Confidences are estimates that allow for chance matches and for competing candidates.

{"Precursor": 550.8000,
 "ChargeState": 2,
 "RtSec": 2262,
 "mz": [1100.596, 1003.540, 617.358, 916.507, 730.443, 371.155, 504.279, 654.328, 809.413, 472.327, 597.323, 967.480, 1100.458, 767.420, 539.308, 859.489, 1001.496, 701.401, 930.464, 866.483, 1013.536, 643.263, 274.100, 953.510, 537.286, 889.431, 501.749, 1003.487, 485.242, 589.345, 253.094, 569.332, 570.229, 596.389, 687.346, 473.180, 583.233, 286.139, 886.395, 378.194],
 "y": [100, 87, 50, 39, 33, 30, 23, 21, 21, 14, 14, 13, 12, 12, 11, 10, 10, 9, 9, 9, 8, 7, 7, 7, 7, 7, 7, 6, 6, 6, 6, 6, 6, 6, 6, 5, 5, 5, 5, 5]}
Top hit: PSGEILVTER
How sure: confident
Other possibilities: none
Chemical formula: C47H81N13O17; Explained intensity: 60%; Cleavages seen: 6 of 9; Source protein: Glucose / sorbosone dehydrogenase (CCNA_01575, A0A0H3C7S1); Protein positions: 81-90; Species: Caulobacter vibrioides; Precursor neutral mass: 1099.585 Da; Cleavage: one end was not made by the enzyme
Peak labels: {"internal SGE": 274.100, "b4": 371.155, "y4": 504.279, "b6": 597.323, "y5": 617.358, "y6": 730.443, "y7": 859.489, "y8": 916.507, "y9": 1003.540, "precursor": 1100.596}

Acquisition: Sampled organism(s): Caulobacter vibrioides NA1000. Sample details: strain: NA1000; material: whole cells. The peptides result from digestion with trypsin. For these measurements the instrument was timsTOF Pro.